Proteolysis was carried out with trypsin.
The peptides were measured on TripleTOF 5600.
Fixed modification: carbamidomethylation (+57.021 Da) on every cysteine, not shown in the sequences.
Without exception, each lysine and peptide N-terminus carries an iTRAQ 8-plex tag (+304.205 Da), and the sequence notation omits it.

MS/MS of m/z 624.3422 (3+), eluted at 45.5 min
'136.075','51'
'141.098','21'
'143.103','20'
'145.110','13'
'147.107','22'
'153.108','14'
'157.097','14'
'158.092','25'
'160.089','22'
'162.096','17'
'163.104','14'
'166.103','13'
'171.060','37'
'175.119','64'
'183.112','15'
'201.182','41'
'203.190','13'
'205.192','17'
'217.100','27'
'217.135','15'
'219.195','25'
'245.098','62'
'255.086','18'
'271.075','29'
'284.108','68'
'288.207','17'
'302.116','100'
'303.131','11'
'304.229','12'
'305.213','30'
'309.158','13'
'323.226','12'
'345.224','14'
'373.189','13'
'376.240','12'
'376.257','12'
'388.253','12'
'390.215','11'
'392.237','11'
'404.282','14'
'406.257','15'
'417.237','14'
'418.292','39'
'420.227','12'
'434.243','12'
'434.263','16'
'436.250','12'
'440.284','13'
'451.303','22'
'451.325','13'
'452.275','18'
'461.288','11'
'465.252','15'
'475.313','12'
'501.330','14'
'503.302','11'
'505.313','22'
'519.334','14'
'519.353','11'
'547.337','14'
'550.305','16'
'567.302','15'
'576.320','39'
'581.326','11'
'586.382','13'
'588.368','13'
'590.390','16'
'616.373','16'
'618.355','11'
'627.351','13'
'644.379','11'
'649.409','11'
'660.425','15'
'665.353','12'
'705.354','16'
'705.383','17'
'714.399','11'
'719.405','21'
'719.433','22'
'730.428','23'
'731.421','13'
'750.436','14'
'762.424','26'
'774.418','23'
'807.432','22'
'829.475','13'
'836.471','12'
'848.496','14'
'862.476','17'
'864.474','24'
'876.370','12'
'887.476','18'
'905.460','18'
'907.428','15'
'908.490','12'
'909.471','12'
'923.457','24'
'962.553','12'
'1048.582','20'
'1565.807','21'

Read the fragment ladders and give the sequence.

Precursor at m/z 624.3422 and 3+, hence neutral mass 1870.005 Da.

y ions: C-terminus first, starting mass water plus a proton (19.018):
y1 175.119: +156.101 = R
y2 288.207: +113.088 = L/I
y3 417.237: +129.030 = E
y5 644.379: +227.142 = a gap consistent with A + R, or L/I + N, or Q + V
y6 807.432: +163.053 = Y
y7 908.490: +101.058 = T
Step from the last y ion to MH+: 962.52 = residues left unassigned

Reading from the N-terminal end, the b series starts at a proton (1.007):
b1 406.257: +405.250 = T with the terminal +304.21
b2 519.353: +113.096 = L/I
b3 590.390: +71.037 = A
b4 719.433: +129.043 = E

Given the precursor mass, the b ion at 719.433 and the y ion at 908.490 break bonds that are 244.10 apart: a gap consistent with M(+15.99) + P

What the steps support is TLAE<gap 244.10>TY<gap 227.142>ELR; they leave the rest open. Each L may be isoleucine.

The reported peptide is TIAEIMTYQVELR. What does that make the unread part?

IM accounts for the 244.10 gap (calc. 244.125).
QV accounts for the 227.142 gap (calc. 227.127).
Total: 1870.018 Da calculated, 1870.005 Da from the precursor.

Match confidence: very strong, 99%
Fragment annotation:
m/z 136.075: imm(Y)
m/z 158.092: y1-NH3
m/z 175.119: y1
m/z 288.207: y2
m/z 305.213: intact tag
m/z 406.257: b1
m/z 417.237: y3
m/z 501.330: b2-H2O
m/z 519.353: b2
m/z 590.390: b3
m/z 618.355: precursor-H2O+++
m/z 627.351: y5-NH3
m/z 644.379: y5
m/z 719.433: b4
m/z 807.432: y6
m/z 908.490: y7
m/z 1565.807: b11-H2O